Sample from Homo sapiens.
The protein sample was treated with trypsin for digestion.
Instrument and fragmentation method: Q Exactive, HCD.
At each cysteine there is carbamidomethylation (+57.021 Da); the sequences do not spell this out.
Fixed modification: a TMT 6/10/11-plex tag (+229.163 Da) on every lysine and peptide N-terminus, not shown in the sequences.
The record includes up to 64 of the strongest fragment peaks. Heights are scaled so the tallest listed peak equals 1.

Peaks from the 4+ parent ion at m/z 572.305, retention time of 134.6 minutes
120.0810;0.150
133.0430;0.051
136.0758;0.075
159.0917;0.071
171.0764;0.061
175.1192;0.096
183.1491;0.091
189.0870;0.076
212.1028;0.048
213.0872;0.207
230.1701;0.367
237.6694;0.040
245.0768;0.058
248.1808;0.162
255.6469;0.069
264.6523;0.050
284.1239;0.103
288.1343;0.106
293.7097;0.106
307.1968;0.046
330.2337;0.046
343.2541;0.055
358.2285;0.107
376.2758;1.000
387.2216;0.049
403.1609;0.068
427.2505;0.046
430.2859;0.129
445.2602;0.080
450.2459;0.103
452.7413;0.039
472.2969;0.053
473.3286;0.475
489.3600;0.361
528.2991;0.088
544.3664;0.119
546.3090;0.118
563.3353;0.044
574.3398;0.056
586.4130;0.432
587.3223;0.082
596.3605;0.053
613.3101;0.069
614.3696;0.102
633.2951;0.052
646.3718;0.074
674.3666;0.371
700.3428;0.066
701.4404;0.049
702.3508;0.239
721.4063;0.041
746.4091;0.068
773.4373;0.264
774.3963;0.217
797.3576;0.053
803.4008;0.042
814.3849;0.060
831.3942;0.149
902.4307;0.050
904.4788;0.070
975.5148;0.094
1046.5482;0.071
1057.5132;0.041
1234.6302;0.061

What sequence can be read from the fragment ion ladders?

Neutral mass 2285.191 Da (precursor m/z 572.305, 4+).

The y series goes from the C-terminus, and its starting value is water plus a proton (19.018):
y1 376.2758: +357.2580 = K(+229.16)
y2 489.3600: +113.0842 = L/I
y3 586.4130: +97.0530 = P
y4 701.4404: +115.0274 = D
Whole peptide (MH+) minus the last y ion: 1584.76 = a gap, left open

b ions: N-terminus first, starting mass one proton (1.007):
b1 358.2285: +357.2212 = Q with the terminal +229.16
b2 445.2602: +87.0317 = S
b3 546.3090: +101.0488 = T
b4 674.3666: +128.0576 = Q
b5 773.4373: +99.0707 = V
b6 904.4788: +131.0415 = M
b7 975.5148: +71.0360 = A
b8 1046.5482: +71.0334 = A

Across the two ladders, b 1046.5482 to the complement of y 701.4404: 539.22 = a gap, left open

These singly charged ions give only part of the sequence: QSTQVMAA(539.22 Da)DPLK. Mass does not tell L from I, so L stands for either.

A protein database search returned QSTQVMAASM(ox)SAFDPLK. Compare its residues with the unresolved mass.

539.22 Da is SM(ox)SAF, whose residues add up to 539.205.
The whole peptide comes to 2285.180 Da, against 2285.191 measured.

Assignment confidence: high
Marked peaks: 120.0810 (F immonium), 171.0764 (internal ST-H2O), 189.0870 (internal ST), 213.0872 (internal DP), 230.1701 (tag ion), 293.7097 (y3²⁺), 330.2337 (a1), 358.2285 (b1), 376.2758 (y1), 427.2505 (b2-H2O), 445.2602 (b2), 489.3600 (y2), 528.2991 (b3-H2O), 546.3090 (b3), 586.4130 (y3), 646.3718 (a4), 674.3666 (b4), 701.4404 (y4), 773.4373 (b5), 904.4788 (b6), 975.5148 (b7), 1046.5482 (b8)
Further peaks fit a co-eluting peptide: EIDDEANSYFQR (3+), giving 175.1192 (y1), 450.2459 (y3), 472.2969 (b2), 587.3223 (b3), 613.3101 (y4), 700.3428 (y5), 702.3508 (b4), 814.3849 (y6), 831.3942 (b5), 902.4307 (b6)